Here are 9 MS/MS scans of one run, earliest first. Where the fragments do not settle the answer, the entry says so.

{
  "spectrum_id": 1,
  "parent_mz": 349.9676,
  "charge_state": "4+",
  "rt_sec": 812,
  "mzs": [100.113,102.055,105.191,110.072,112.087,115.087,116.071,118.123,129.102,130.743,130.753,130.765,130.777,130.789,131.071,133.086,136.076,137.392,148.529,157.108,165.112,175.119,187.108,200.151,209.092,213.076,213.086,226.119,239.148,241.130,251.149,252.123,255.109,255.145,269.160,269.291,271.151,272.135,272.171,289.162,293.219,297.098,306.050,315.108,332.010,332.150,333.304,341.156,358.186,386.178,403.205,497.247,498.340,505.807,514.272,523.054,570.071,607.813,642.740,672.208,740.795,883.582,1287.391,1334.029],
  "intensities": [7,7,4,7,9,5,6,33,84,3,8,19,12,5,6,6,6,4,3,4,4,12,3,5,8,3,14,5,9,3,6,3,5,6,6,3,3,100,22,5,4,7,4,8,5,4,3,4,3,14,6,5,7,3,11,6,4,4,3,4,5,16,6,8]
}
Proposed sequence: RDNKKTRIIPR
P(correct): 0.99
Interpreted peaks: 272.135 b2; 272.171 y2; 883.582 y7; 386.178 b3; 175.119 y1; 514.272 b4; 112.087 imm R-NH3; 498.340 y4; 255.145 y2-NH3; 497.247 b4-NH3; 255.109 b2-NH3; 157.108 y1-H2O; 358.186 a3

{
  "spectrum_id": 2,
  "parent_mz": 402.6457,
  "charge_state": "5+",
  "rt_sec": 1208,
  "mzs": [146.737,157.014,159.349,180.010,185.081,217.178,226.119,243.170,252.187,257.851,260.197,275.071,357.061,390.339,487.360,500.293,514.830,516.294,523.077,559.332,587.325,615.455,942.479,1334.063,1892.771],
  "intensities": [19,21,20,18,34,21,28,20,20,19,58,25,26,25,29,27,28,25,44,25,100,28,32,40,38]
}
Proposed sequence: SGKRSAPGGGSKVPQKKVKL
P(correct): 0.90
Interpreted peaks: 587.325 b6; 260.197 y2; 942.479 b11; 487.360 y4; 615.455 y5; 226.119 internal-APG; 559.332 a6; 516.294 b5; 243.170 y2-NH3

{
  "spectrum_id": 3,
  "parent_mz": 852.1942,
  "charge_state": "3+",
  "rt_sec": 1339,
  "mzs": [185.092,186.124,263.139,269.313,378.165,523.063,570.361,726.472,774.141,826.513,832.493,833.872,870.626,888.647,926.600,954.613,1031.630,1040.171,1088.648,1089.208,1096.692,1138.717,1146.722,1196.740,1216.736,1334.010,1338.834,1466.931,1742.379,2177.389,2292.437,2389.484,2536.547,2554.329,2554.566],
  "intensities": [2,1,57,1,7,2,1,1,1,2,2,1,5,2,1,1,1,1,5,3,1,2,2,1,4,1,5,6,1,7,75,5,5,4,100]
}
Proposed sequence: AVGKNKRLTKGGKKGAKKKVVDPF
P(correct): 0.90
Interpreted peaks: 2554.566 p; 2292.437 b22; 263.139 y2; 378.165 y3; 1466.931 b14; 1338.834 b13; 1088.648 y10; 2389.484 b23; 1216.736 y11; 1089.208 b21²⁺; 832.493 y7; 1146.722 b22²⁺; 1096.692 b10; 186.124 internal-GK; 1031.630 y9

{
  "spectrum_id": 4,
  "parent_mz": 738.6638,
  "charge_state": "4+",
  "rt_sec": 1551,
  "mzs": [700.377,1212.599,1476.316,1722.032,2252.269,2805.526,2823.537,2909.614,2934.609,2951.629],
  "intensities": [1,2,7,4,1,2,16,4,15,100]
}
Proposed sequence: FKRYQVKFRRRREGKTDYYARK
P(correct): 0.60
Interpreted peaks: 2951.629 p; 1476.316 p²⁺; 1722.032 b12; 2805.526 b21; 1212.599 y10-H2O; 700.377 y5; 2252.269 b17

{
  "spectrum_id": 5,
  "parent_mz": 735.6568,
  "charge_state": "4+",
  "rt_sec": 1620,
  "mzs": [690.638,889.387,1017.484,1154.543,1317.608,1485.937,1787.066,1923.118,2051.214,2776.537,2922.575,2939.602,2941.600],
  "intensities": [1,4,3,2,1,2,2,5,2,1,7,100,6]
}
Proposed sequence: KARRKLIYEKAKHYHKEYRQMY
P(correct): 0.60
Interpreted peaks: 2939.602 p; 1923.118 b15; 889.387 y6; 1017.484 y7; 2051.214 b16; 1485.937 b12; 1154.543 y8; 1317.608 y9

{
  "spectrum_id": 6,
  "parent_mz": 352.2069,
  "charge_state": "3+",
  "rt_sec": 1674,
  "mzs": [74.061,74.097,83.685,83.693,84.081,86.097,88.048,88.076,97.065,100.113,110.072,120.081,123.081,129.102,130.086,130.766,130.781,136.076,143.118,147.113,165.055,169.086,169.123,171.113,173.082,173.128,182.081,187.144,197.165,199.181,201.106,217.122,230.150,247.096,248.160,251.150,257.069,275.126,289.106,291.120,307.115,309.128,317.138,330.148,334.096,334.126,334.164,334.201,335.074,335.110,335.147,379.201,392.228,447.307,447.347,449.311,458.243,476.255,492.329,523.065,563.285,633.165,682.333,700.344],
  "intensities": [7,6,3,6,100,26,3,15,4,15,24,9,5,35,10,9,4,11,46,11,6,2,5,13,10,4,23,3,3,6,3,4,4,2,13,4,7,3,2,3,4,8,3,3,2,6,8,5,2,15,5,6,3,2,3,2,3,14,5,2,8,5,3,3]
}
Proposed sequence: KLLHSPMTK
P(correct): 0.99
Interpreted peaks: 84.081 imm K-NH3; 129.102 y1-H2O; 86.097 imm L/I; 110.072 imm H; 476.255 y4; 248.160 y2; 147.113 y1; 130.086 y1-NH3; 563.285 y5; 74.061 y1²⁺; 379.201 y3; 492.329 b4; 230.150 y2-H2O; 700.344 y6; 330.148 internal-PMT; 458.243 y4-H2O; 682.333 y6-H2O

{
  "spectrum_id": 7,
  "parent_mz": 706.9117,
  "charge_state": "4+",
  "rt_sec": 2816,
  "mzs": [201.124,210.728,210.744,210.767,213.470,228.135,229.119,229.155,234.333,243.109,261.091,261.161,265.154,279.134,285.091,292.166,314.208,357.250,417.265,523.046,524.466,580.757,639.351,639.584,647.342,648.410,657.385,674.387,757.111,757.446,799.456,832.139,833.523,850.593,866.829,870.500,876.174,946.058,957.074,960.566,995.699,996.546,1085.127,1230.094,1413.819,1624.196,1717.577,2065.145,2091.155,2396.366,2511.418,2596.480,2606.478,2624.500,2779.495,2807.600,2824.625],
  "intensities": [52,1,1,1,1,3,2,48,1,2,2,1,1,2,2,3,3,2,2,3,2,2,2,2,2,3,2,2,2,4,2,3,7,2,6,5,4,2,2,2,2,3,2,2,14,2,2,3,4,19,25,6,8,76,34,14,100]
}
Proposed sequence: TVINQTQKENLRKFYKGKKYKPL
P(correct): 0.90
Interpreted peaks: 2824.625 p; 2624.500 y21; 201.124 b2; 229.155 y2; 2511.418 y20; 2606.478 y21-H2O; 833.523 y7; 2596.480 b21; 757.446 y18³⁺ 13C; 314.208 b3; 648.410 y5; 292.166 internal-YK; 228.135 internal-IN; 996.546 b16²⁺; 417.265 y7²⁺; 357.250 y3; 757.111 y18³⁺; 243.109 internal-NQ; 639.351 b6-H2O

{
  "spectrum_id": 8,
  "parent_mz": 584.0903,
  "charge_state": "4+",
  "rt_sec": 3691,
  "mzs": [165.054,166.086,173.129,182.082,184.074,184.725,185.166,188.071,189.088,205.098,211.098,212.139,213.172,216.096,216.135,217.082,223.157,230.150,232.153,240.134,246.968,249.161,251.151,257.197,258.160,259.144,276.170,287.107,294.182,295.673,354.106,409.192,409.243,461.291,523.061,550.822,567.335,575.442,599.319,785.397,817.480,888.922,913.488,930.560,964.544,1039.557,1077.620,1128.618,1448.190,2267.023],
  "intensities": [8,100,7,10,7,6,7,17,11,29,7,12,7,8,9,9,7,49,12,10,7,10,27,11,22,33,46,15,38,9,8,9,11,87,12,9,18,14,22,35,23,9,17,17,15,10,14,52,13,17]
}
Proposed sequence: KFPGRQKIHISKKWGFTKF
P(correct): 0.90
Interpreted peaks: 166.086 y1; 1128.618 y9; 276.170 b2; 294.182 y2; 785.397 y6; 259.144 b2-NH3; 599.319 y5; 258.160 b2-H2O; 567.335 internal-PGRQK; 913.488 y7

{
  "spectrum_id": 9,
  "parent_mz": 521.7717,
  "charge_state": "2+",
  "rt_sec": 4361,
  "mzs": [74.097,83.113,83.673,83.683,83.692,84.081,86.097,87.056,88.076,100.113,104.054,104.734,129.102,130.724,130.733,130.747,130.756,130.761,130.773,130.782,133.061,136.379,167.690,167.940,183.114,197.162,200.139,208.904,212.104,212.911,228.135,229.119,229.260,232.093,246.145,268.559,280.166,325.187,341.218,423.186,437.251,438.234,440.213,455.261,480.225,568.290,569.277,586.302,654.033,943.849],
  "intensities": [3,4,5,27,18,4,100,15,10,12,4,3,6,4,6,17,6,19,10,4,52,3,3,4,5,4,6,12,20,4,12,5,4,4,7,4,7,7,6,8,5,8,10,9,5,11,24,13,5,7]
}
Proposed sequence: QVLNMPNLN
P(correct): 0.99
Interpreted peaks: 86.097 imm L/I; 133.061 y1; 569.277 b5-NH3; 212.104 internal-PN; 87.056 imm N; 586.302 b5; 228.135 b2; 568.290 b5-H2O; 440.213 y4-NH3; 455.261 b4; 438.234 b4-NH3; 246.145 y2; 325.187 internal-PNL; 200.139 a2; 341.218 b3; 437.251 b4-H2O; 229.119 y2-NH3; 104.054 imm M

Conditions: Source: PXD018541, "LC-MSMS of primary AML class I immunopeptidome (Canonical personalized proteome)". Species: Homo sapiens. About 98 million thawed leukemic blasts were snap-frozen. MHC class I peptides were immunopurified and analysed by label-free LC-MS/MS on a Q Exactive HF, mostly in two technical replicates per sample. Sample conditions: material: leukemic blasts; clinical group: acute myeloid leukemia; extract: MHC class I peptides. Was there a digestion step? No, the peptides were measured without protease treatment. Instrument used: Q Exactive HF.